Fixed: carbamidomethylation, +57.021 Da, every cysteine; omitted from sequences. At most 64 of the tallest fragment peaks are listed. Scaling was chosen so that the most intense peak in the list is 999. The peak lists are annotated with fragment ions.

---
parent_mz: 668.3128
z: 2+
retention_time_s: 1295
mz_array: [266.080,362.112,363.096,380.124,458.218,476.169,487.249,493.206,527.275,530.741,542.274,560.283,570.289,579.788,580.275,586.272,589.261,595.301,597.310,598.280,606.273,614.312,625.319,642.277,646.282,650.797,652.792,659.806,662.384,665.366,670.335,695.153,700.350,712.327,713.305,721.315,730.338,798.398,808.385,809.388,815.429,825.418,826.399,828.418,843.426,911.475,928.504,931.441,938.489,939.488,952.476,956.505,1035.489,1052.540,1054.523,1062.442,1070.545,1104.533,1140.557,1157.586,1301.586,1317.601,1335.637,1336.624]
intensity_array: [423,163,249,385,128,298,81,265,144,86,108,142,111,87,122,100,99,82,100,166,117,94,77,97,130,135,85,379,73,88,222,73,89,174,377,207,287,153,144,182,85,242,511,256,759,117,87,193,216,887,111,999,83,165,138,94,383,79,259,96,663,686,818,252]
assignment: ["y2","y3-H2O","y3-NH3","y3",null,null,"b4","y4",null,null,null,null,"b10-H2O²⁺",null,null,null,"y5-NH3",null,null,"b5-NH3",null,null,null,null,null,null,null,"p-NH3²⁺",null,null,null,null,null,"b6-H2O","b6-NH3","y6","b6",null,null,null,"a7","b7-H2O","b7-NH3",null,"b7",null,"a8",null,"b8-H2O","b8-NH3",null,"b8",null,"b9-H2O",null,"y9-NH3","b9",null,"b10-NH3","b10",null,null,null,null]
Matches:
- QKETQDLLNSC, probability 99%
Molecular formula: C53H90N16O22S
Error: -1.9 ppm
Bonds covered: 7 of 10
Neutral mass: 1334.611 Da
Specificity: one end was not made by the enzyme

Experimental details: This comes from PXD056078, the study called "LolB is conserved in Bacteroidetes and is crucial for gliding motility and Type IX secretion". The specimen is from Flavobacterium johnsoniae. Outer membrane fractions of Flavobacterium johnsoniae wild type and lolA1 or lolB1 deletion strains grown in rich CYE medium were compared by label-free proteomics. The aim was to see which outer membrane proteins and lipoproteins, especially gliding and Type IX secretion components, depend on LolA1 and LolB1. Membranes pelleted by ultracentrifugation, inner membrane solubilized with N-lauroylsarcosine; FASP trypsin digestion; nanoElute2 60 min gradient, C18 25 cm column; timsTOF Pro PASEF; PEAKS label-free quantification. Enzyme used for proteolysis: trypsin. Instrument of acquisition: timsTOF Pro.